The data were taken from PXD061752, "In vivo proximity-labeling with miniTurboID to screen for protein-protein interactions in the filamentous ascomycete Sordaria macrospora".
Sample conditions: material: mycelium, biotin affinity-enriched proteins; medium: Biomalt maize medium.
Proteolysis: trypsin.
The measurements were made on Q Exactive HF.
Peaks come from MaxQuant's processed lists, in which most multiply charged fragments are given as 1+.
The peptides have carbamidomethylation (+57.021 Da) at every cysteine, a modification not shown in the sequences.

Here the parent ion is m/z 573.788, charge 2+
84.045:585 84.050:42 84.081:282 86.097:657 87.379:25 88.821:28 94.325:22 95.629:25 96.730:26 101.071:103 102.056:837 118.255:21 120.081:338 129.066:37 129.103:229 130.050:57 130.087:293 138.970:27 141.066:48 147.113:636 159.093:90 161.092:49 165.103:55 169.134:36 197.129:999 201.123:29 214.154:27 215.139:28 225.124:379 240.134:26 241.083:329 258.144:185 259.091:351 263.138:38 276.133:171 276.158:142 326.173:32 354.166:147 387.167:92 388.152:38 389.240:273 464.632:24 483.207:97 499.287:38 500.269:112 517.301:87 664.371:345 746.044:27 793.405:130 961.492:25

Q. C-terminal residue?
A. Lysine [K].

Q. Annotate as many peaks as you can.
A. 147.113 y1, 276.158 y2, 389.240 y3, 517.301 y4, 664.371 y5, 793.405 y6, 225.124 b2, 354.166 b3, 483.207 b4, 129.103 y1-H2O, 130.087 y1-NH3, 258.144 y2-H2O, 499.287 y4-H2O, 500.269 y4-NH3, 84.045 a1, 197.129 a2, 326.173 a3, 241.083 internal-EE-H2O, 259.091 internal-EE, 276.133 internal-FQ, 84.081 imm(K-NH3), 86.097 imm(L/I), 101.071 imm(Q), 102.056 imm(E), 120.081 imm(F)

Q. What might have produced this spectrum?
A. (pyro)-QLEEFQLEK - 99%

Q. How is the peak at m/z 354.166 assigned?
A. m/z 354.166 is assigned as b3, that is, the first 3 residues (QLE), charge 1+.

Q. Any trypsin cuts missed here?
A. Missed cleavages: none.

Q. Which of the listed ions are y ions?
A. y1, y2, y3, y4, y5 and y6.